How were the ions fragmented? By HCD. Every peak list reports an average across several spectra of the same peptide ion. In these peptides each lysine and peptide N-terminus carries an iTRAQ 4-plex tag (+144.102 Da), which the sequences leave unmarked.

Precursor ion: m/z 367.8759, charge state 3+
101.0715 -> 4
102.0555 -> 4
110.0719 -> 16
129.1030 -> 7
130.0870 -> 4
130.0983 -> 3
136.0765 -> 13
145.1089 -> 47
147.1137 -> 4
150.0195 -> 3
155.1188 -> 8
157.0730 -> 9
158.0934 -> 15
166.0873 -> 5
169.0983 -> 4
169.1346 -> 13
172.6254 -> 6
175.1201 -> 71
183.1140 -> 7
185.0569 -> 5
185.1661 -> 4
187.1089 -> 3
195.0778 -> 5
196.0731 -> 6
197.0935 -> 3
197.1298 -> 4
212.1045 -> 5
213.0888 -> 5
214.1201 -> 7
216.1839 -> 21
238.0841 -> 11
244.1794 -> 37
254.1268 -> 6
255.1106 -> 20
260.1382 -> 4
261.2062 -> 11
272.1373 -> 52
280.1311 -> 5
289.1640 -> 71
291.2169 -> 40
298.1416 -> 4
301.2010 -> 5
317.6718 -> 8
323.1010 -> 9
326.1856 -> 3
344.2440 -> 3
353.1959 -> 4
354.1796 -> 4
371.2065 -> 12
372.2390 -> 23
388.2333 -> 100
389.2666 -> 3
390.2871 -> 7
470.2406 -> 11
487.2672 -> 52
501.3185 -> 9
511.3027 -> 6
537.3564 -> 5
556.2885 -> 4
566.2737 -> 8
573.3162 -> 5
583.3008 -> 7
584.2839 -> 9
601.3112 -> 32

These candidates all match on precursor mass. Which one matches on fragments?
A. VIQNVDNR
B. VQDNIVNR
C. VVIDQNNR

Candidate B. Counting the matched b and y ions gives 3 for A, 8 for B and 3 for C.

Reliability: very strong
What each peak is: Q immonium (101.0715) | intact tag (145.1089) | y1-NH3 (158.0934) | y1 (175.1201) | int(VN) (214.1201) | a1 (216.1839) | b1 (244.1794) | y2-NH3 (272.1373) | y2 (289.1640) | a2 (344.2440) | y3-NH3 (371.2065) | b2 (372.2390) | y3 (388.2333) | b3-NH3 (470.2406) | b3 (487.2672) | y4 (501.3185) | a4 (573.3162) | b4-H2O (583.3008) | b4-NH3 (584.2839) | b4 (601.3112)